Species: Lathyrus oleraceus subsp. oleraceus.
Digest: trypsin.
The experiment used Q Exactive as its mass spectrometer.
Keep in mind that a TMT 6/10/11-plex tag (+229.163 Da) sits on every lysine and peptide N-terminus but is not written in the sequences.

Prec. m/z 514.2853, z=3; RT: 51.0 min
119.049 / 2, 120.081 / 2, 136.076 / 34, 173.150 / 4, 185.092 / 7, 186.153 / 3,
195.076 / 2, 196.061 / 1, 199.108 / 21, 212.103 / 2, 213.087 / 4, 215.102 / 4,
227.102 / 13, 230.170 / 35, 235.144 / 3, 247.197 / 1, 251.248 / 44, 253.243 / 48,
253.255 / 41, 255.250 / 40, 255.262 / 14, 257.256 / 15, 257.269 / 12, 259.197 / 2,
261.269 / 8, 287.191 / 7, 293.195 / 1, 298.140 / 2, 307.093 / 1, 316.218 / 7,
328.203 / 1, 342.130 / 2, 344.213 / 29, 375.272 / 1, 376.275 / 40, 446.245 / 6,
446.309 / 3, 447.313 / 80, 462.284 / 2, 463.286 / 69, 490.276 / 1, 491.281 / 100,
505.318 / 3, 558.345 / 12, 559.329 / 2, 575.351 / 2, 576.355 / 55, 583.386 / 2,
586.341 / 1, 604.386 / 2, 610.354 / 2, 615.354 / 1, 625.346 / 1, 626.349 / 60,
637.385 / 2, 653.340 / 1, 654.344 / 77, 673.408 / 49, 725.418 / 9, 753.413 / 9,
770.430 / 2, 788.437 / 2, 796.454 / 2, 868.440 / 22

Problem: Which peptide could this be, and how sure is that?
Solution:
* GGFYVDPEAK | confident, 99%

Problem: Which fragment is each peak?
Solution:
immonium F 120.08
immonium Y 136.08
int DP-CO 185.09
int PE-CO 199.11
int DP 213.09
int VD 215.10
int PE 227.10
whole tag 230.17
a1 259.20
b1 287.19
int PEA 298.14
a2 316.22
y4-H2O²⁺ 328.20
int DPE 342.13
b2 344.21
y1 376.28
y2 447.31
a3 463.29
b3 491.28
y3-H2O 558.35
y3-NH3 559.33
y3 576.36
a4 626.35
b4 654.34
y4 673.41
a5 725.42
b5 753.41
y5-H2O 770.43
y5 788.44
b6 868.44